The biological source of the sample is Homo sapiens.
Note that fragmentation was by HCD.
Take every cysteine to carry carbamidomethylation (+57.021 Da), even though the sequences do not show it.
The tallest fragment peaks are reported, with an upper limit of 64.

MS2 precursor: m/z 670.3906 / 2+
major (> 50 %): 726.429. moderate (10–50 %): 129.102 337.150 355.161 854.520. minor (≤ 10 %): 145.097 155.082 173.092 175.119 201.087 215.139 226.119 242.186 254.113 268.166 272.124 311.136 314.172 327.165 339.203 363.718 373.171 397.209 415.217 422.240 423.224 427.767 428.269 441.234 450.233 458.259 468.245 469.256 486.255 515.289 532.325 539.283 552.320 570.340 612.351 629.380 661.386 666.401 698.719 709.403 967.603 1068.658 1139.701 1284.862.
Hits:
1) EAATLKPPPFLR	99%
Mods: none; Chemical formula: C63H102N16O16; Calculated monoisotopic mass: 1338.7660 Da; Intensity explained: 81%; Observed mass: 1338.767 Da; Order not shown by the fragments: E1-A2, P9-L11
Peak annotations: a2 at 173.09 | y1 at 175.12 | b2 at 201.09 | int. TL at 215.14 | int. LK at 242.19 | b3-H2O at 254.11 | b3 at 272.12 | b4-H2O at 355.16 | y6++ at 363.72 | b4 at 373.17 | y7++ at 427.77 | a5 at 458.26 | b5-H2O at 468.25 | b5 at 486.26 | y4-NH3 at 515.29 | y4 at 532.33 | int. PPPFL at 552.32 | y10++ at 570.34 | y5-NH3 at 612.35 | y5 at 629.38 | parent-H2O++ at 661.39 | y6-NH3 at 709.40 | y6 at 726.43 | y7 at 854.52 | y8 at 967.60 | y9 at 1068.66 | y10 at 1139.70